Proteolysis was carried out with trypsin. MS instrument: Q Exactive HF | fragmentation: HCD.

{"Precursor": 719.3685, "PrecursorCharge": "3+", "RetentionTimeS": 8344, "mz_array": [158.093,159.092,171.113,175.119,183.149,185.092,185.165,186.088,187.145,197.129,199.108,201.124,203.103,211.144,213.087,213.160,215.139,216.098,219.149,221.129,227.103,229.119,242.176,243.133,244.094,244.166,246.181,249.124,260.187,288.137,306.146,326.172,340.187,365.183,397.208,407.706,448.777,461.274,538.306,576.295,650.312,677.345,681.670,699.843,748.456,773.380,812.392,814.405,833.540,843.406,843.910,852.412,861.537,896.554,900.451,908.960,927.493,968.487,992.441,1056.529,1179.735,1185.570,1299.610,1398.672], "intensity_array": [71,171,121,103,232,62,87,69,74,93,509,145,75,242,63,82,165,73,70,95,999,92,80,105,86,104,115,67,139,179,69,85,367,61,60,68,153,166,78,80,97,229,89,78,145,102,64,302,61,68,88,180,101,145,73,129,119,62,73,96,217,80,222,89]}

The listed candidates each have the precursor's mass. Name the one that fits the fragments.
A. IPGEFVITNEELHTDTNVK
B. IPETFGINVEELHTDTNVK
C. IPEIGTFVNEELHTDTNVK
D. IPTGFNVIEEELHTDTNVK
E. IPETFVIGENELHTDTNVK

The answer is C.

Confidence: high
What each peak is: [(183.15, "a2"), (211.14, "b2"), (246.18, "y2"), (306.15, "int(GTF)"), (340.19, "b3"), (397.21, "int(PEIG)"), (407.71, "y7++"), (461.27, "y4"), (576.30, "y5"), (650.31, "y11++"), (677.35, "y6"), (681.67, "y18+++"), (699.84, "y12++"), (773.38, "y13++"), (814.41, "y7"), (843.41, "y15-H2O++"), (843.91, "y15-NH3++"), (852.41, "y15++"), (900.45, "y16-NH3++"), (908.96, "y16++"), (927.49, "y8"), (1056.53, "y9"), (1185.57, "y10"), (1299.61, "y11"), (1398.67, "y12")]